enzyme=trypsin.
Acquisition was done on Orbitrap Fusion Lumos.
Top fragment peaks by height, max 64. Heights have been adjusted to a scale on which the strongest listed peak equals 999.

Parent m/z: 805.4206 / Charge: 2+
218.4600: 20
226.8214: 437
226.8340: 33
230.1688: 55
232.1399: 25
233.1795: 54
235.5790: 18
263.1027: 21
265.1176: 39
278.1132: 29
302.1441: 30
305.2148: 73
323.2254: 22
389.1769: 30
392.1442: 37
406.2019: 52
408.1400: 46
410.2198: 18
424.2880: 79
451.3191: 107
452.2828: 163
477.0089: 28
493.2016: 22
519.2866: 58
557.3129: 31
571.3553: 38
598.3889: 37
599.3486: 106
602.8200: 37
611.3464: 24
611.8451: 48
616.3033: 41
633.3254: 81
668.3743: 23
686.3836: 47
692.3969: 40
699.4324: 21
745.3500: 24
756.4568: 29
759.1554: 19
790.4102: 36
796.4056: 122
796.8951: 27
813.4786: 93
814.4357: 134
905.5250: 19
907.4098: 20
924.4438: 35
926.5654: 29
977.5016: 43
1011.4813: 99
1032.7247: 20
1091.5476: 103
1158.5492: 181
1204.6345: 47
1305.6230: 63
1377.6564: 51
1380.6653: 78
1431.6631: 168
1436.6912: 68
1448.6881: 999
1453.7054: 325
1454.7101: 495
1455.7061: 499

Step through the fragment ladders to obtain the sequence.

The neutral mass of the precursor (m/z 805.4206, 2+) is 1608.827 Da.

Series: y; read from: C-terminus; start: water plus a proton (19.018):
y2 232.1399: +213.1221 = possibly G + R, or N + V (order not shown)
y4 406.2019: +174.0620 = possibly A + C, or S + S (order not shown)
y5 519.2866: +113.0847 = L/I
y6 633.3254: +114.0388 = N
y7 796.4056: +163.0802 = Y
y9 1011.4813: +215.0757 = possibly N + T, or Q + S (order not shown)
y10 1158.5492: +147.0679 = F
Remaining mass between the last y ion and MH+: 451.28 = F with the terminal +304.21

Starting from a proton (1.007), the b series reads from the N-terminus:
b1 452.2828: +451.2755 = F with the terminal +304.21
b2 599.3486: +147.0658 = F
b3 686.3836: +87.0350 = S
b4 814.4357: +128.0521 = Q
b5 977.5016: +163.0659 = Y
b6 1091.5476: +114.0460 = N
b7 1204.6345: +113.0869 = L/I

From these steps alone: (tmtpro)-FFSQYNL[174.0620][213.1221]. Any L could be I.

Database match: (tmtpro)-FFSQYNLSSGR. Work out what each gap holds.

174.0620 Da is SS, whose residues add up to 174.064.
213.1221 Da is GR, whose residues add up to 213.123.
The peptide's calculated mass is 1608.822 Da.

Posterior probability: 99%
Peak annotations:
232.14: y(2) +GR
406.20: y(4) +SS
519.29: y(5) +L
633.33: y(6) +N
796.41: y(7) +Y
924.44: y(8) +Q
1011.48: y(9) +S
1158.55: y(10) +F
452.28: b(1) +(tmtpro)-F
599.35: b(2) +F
686.38: b(3) +S
814.44: b(4) +Q
977.50: b(5) +Y
1091.55: b(6) +N
1204.63: b(7) +L
302.14: y(3)-NH3
389.18: y(4)-NH3
616.30: y(6)-NH3
907.41: y(8)-NH3
668.37: b(3)-H2O
424.29: a(1)
571.36: a(2)
796.90: p-NH3(2+)
493.20: int(SQYN)
305.21: cleaved tag